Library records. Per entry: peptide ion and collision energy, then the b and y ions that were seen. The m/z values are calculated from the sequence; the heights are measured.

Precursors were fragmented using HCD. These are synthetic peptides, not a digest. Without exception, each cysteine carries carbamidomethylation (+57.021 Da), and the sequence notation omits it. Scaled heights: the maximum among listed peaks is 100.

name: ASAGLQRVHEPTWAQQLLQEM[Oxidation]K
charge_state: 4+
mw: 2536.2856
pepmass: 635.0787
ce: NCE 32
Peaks
147.113 = 31 y1
159.076 = 15 b2
212.099 = 13 y3 2+
294.148 = 19 y2
332.670 = 8 y5 2+
389.212 = 7 y6 2+
423.191 = 21 y3
460.757 = 10 b9 2+
502.260 = 8 b14 3+
525.278 = 21 b10 2+
551.249 = 39 y4
573.804 = 9 b11 2+
624.328 = 72 b12 2+
625.327 = 14 b17 3+
664.333 = 89 y5
684.379 = 7 b7
717.368 = 63 b13 2+
744.879 = 7 y12 2+
752.886 = 100 b14 2+
777.417 = 54 y6
816.916 = 61 b15 2+
880.945 = 39 b16 2+
905.476 = 24 y7
920.506 = 14 b9
937.487 = 13 b17 2+
1049.549 = 51 b10

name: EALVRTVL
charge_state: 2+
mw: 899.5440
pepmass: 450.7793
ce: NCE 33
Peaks
132.102 = 49 y1
201.087 = 22 b2
231.170 = 4 y2
314.171 = 3 b3
350.739 = 2 y6 2+
488.319 = 66 y4
587.388 = 100 y5
670.388 = 7 b6
700.472 = 82 y6
769.457 = 5 b7
771.509 = 14 y7

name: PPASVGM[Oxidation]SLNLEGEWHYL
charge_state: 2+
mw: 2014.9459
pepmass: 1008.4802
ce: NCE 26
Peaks
432.224 = 24 y3
452.250 = 4 b5
618.303 = 14 y4
804.367 = 14 y6
861.401 = 100 b16 2+
911.427 = 4 y16 2+
942.933 = 75 b17 2+
959.954 = 12 y17 2+
1046.494 = 4 y8
1083.550 = 4 b11
1160.537 = 4 y9
1212.593 = 15 b12
1360.653 = 4 y11
1398.657 = 22 b14
1584.736 = 16 b15

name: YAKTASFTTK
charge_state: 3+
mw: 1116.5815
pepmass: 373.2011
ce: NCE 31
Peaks
147.113 = 75 y1
235.108 = 17 b2
248.160 = 55 y2
248.642 = 13 y4 2+
349.208 = 100 y3
442.248 = 24 y8 2+
464.250 = 15 b4
477.766 = 22 y9 2+
496.277 = 55 y4
535.287 = 17 b5
583.309 = 47 y5
622.320 = 26 b6
654.346 = 34 y6
755.393 = 100 y7

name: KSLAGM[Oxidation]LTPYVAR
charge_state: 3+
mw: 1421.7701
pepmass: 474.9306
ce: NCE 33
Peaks
175.119 = 10 y1
246.156 = 3 y2
302.660 = 9 b6 2+
303.174 = 19 y5 2+
329.218 = 1 b3
345.224 = 9 y3
353.698 = 1 y6 2+
359.202 = 1 b7 2+
400.255 = 2 b4
409.726 = 10 b8 2+
457.277 = 13 b5
508.288 = 12 y4
539.784 = 1 b10 2+
589.318 = 2 b11 2+
604.312 = 20 b6
605.341 = 100 y5
706.388 = 3 y6
717.396 = 9 b7
818.444 = 2 b8
819.472 = 2 y7

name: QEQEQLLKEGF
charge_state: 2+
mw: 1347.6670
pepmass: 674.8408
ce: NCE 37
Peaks
166.086 = 62 y1
223.108 = 25 y2
258.108 = 82 b2
352.150 = 4 y3
386.167 = 36 b3
480.245 = 100 y4
515.210 = 12 b4
592.301 = 1 b10 2+
593.329 = 28 y5
643.268 = 3 b5
706.413 = 10 y6
756.352 = 2 b6
963.515 = 4 y8
1091.573 = 2 y9

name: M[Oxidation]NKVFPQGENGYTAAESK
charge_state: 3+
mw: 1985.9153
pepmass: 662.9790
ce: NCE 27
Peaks
147.113 = 26 y1
234.145 = 29 y2
363.187 = 11 y3
390.181 = 12 b3
431.218 = 12 b7 2+
434.225 = 20 y4
489.249 = 21 b4
505.262 = 24 y5
524.250 = 18 b9 2+
606.309 = 66 y6
609.782 = 21 b11 2+
636.317 = 100 b5
676.310 = 52 y13 2+
733.370 = 10 b6
769.373 = 29 y7
799.378 = 13 y15 2+
826.394 = 49 y8
861.429 = 14 b7
920.447 = 11 y17 2+
940.437 = 38 y9
1126.501 = 38 y11

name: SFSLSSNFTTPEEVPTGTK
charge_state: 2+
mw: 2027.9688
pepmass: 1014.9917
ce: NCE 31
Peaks
147.113 = 2 y1
235.108 = 15 b2
248.160 = 2 y2
305.182 = 6 y3
322.140 = 18 b3
406.230 = 5 y4
435.224 = 2 b4
479.248 = 1 y9 2+
503.282 = 100 y5
522.256 = 2 b5
602.351 = 14 y6
723.331 = 1 b7
731.393 = 5 y7
860.436 = 2 y8
870.399 = 4 b8
957.489 = 51 y9
1058.536 = 17 y10
1159.584 = 18 y11
1306.652 = 9 y12
1420.695 = 5 y13
1507.728 = 8 y14
1594.760 = 8 y15